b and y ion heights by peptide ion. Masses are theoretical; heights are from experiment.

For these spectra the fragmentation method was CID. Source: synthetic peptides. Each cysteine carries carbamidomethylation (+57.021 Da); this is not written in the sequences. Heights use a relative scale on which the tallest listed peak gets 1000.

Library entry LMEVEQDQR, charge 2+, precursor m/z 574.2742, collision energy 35
(175.119;27) [y1]
(245.132;292) [b2]
(273.635;4) [y4++]
(303.178;251) [y2]
(338.156;28) [y5++]
(374.174;330) [b3]
(387.691;15) [y6++]
(418.204;272) [y3]
(452.212;118) [y7++]
(473.243;221) [b4]
(517.732;184) [y8++]
(546.263;375) [y4]
(602.285;105) [b5]
(675.306;820) [y5]
(730.344;90) [b6]
(774.374;634) [y6]
(845.371;200) [b7]
(903.417;1000) [y7]
(973.430;62) [b8]
(1034.457;38) [y8]

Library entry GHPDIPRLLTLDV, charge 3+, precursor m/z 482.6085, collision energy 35
(146.574;1) [b3++]
(195.088;12) [b2]
(204.087;1) [b4++]
(233.113;124) [y2]
(260.629;2) [b5++]
(292.140;2) [b3]
(309.156;2) [b6++]
(346.197;22) [y3]
(387.206;33) [b7++]
(407.167;6) [b4]
(415.261;1) [y7++]
(443.748;160) [b8++]
(447.245;60) [y4]
(500.290;112) [b9++]
(520.251;7) [b5]
(520.329;7) [y9++]
(550.814;75) [b10++]
(560.329;1) [y5]
(607.356;324) [b11++]
(617.304;49) [b6]
(626.369;7) [y11++]
(664.870;1000) [b12++]
(673.413;9) [y6]
(694.898;2) [y12++]
(773.405;1) [b7]
(829.514;1) [y7]
(886.489;1) [b8]
(926.567;1) [y8]
(999.573;1) [b9]
(1100.621;1) [b10]

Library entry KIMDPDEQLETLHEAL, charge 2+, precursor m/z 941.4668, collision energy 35
(332.182;1) [y3]
(373.227;28) [b3]
(463.253;1) [y8++]
(469.241;109) [y4]
(479.221;9) [b8++]
(488.254;434) [b4]
(527.282;7) [y9++]
(582.325;55) [y5]
(585.307;29) [b5]
(600.284;13) [b10++]
(650.808;21) [b11++]
(683.372;88) [y6]
(700.333;129) [b6]
(755.357;41) [y13++]
(775.880;291) [b13++]
(812.415;91) [y7]
(820.877;12) [y14++]
(829.376;95) [b7]
(840.401;787) [b14++]
(875.919;1000) [b15++]
(877.419;154) [y15++]
(925.499;73) [y8]
(957.435;32) [b8]
(1053.557;48) [y9]
(1070.519;78) [b9]
(1182.600;123) [y10]
(1199.561;156) [b10]
(1297.627;18) [y11]
(1300.609;72) [b11]
(1394.680;827) [y12]
(1413.693;299) [b12]
(1509.707;84) [y13]
(1550.752;25) [b13]
(1640.747;64) [y14]
(1679.795;1) [b14]
(1753.831;6) [y15]

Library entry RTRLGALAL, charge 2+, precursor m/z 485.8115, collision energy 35
(203.139;107) [y2]
(258.156;29) [b2]
(264.174;17) [b4++]
(292.685;42) [b5++]
(316.223;24) [y3]
(328.204;79) [b6++]
(357.237;29) [y7++]
(384.746;316) [b7++]
(387.260;37) [y4]
(407.761;56) [y8++]
(414.257;51) [b3]
(420.264;1000) [b8++]
(527.341;7) [b4]
(557.366;21) [y6]
(584.363;23) [b5]
(655.400;21) [b6]
(713.467;42) [y7]
(768.484;15) [b7]
(814.515;104) [y8]
(839.521;46) [b8]